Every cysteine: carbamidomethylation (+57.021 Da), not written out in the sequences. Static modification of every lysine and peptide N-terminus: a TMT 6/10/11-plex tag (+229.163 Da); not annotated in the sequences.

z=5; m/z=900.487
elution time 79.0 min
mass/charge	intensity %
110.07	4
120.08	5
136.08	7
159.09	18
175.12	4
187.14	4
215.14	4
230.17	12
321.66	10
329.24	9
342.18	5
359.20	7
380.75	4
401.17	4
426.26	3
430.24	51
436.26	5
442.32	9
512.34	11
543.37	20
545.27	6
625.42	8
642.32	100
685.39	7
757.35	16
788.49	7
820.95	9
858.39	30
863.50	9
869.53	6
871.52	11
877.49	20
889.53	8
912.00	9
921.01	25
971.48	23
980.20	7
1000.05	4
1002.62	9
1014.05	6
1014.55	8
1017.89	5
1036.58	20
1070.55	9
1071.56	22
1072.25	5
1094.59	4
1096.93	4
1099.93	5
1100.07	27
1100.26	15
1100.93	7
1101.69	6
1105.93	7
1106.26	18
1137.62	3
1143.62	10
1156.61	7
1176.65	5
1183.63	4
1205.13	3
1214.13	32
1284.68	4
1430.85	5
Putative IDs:
1) VLTPTQVMNRPSSISWDGLDPGKLYTLVLTDPDAPSR (prob. 0.99)
Modified residues: only the fixed ones
Elemental formula: C195[13C]8H327N49[15N]2O61S
Theoretical neutral mass: 4497.3983 Da
Share of listed intensity explained: 86%
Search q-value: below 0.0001
From protein: Phosphatidylethanolamine-binding protein 1 (Pebp1, P70296)
Observed mass: 4497.399 Da
Fragment ions: 642.32 [y6] | 430.24 [y4] | 1214.13 [b20^2] | 858.39 [y8] | 1100.07 [b18^2] | 921.01 [b15^2] | 971.48 [y9] | 1071.56 [b17^2] | 1036.58 [y17^2] | 543.37 [b3] | 877.49 [b14^2] | 159.09 [W immonium] | 1106.26 [b26^3 isotope] | 757.35 [y7] | 230.17 [intact tag] | 512.34 [int(PGK)] | 321.66 [y6^2] | 1143.62 [b27^3] | 912.00 [b15-H2O^2] | 329.24 [b1] | 1070.55 [y10] | 820.95 [b13^2] | 442.32 [b2] | 625.42 [int(PGKL)] | 889.53 [int(PGKLYT)] | 1014.55 [b16^2 isotope] | 1105.93 [b26^3] | 788.49 [int(PGKLY)] | 685.39 [b10^2] | 136.08 [Y immonium] | 1156.61 [b19^2] | 359.20 [y3] | 980.20 [b23^3] | 545.27 [y5] | 869.53 [b6] | 1014.05 [b16^2] | 342.18 [y3-NH3] | 1072.25 [b25^3] | 1017.89 [b24^3] | 1176.65 [b28^3] | 215.14 [int(LT)] | 1284.68 [y12] | 175.12 [y1] | 1183.63 [y11] | 401.17 [int(DGLD)] | 187.14 [int(LT-CO)] | 1205.13 [b20-H2O^2]

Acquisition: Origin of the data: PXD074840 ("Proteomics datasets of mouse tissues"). Organism of origin: Mus musculus. Tissue-resolved proteome and N-glycoproteome atlas of adult male and female C57BL/6N mice across many tissues. Each tissue was analysed as a TMT 11-plex set of five males and five females plus a pooled reference. Peptides were generated by digestion with trypsin. Spectra were recorded on Orbitrap Exploris 240 using HCD fragmentation.